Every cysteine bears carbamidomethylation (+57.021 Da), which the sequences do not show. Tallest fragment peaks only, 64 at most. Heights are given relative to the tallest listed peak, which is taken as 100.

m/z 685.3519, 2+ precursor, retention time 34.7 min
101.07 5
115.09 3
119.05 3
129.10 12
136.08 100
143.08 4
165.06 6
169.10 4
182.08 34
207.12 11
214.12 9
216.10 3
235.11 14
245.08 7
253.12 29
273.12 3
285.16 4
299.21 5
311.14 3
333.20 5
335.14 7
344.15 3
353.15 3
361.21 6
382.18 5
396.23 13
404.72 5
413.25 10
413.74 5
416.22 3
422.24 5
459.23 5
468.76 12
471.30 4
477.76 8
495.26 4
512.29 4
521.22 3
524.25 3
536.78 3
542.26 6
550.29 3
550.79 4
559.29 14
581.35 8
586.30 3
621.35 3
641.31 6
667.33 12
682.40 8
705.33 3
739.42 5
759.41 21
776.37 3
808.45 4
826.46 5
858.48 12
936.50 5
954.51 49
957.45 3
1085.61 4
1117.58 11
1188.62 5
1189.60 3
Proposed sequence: KAVNPATGSQYAY (prob. 99%)
PTMs: none | Error: +16.0 ppm | Intensity explained: 70% | Bond coverage: 9 of 12 | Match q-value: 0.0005 | Protein: Peptide ABC transporter substrate-binding protein (oppA, A0A1D2KMJ9) | Location: 127-139 | Protein's organism: Brochothrix thermosphacta | Cleavage: one end was not made by the enzyme
Fragment matches: 101.07 is imm. Q | 136.08 is imm. Y | 169.10 is internal PA | 182.08 is y1 | 214.12 is internal VN | 216.10 is internal SQ | 235.11 is y2-H2O | 253.12 is y2 | 273.12 is internal GSQ | 285.16 is internal AVN | 299.21 is b3 | 361.21 is b8-H2O++ | 396.23 is b4-NH3 | 404.72 is b9-H2O++ | 413.25 is b4 | 413.74 is b9++ | 468.76 is b10-H2O++ | 477.76 is b10++ | 542.26 is internal PATGSQ | 550.29 is b11-H2O++ | 550.79 is b11-NH3++ | 559.29 is b11++ | 581.35 is b6 | 586.30 is b12-NH3++ | 682.40 is b7 | 739.42 is b8 | 808.45 is b9-H2O | 826.46 is b9 | 936.50 is b10-H2O | 954.51 is b10 | 957.45 is y9 | 1117.58 is b11 | 1188.62 is b12

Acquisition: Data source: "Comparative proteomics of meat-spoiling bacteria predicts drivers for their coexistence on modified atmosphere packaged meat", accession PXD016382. Sample conditions: material: bacterial cells; medium: meat simulation medium; time: exponential growth phase. enzyme=trypsin. For these measurements the instrument was Q Exactive HF-X and fragmentation was done by HCD.